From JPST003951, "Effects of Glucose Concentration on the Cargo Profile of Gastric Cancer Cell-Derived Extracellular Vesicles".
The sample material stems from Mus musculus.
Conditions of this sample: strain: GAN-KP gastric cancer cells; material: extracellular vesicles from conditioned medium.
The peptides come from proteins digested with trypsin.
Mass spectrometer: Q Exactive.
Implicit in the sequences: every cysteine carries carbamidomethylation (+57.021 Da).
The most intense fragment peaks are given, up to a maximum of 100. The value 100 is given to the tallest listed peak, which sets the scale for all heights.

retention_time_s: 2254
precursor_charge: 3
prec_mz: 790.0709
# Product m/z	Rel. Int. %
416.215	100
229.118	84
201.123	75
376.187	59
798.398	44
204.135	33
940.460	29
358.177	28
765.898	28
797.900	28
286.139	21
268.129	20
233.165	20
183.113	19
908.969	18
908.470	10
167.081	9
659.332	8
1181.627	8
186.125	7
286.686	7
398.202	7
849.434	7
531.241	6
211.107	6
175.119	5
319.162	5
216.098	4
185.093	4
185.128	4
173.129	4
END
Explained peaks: 167.081 (internal-PS-H2O), 185.093 (internal-PS), 186.125 (y2-H2O+), 201.123 (a2+), 204.135 (y2+), 211.107 (b2-H2O+), 229.118 (b2+), 268.129 (internal-PST-H2O), 286.139 (internal-PST), 319.162 (y3+), 358.177 (b3-H2O+), 376.187 (b3+), 398.202 (y4-H2O+), 416.215 (y4+), 531.241 (y5+), 659.332 (y6+), 765.898 (y15-CH4SO++), 797.900 (y15++), 798.398 (y15++ isotope), 908.470 (y18-CH4SO++), 908.969 (y18-CH4SO++ isotope), 940.460 (y18++), 1181.627 (b12-CH4SO+)
Interpretation: EVFLPSTPGLGM[Oxidation]HVEVKDPDGK (90%)
Chemical formula: C105H166N26O34S | Monoisotopic mass: 2367.1780 Da | Precursor mass error: +5.4 ppm | Explained intensity: 90% | From protein: Transmembrane emp24 domain-containing protein 4 (Tmed4, Q8R1V4) | Measured neutral mass: 2367.191 Da | Order taken from the database: E1-V2, P5-T7, P8-V16, G21-K22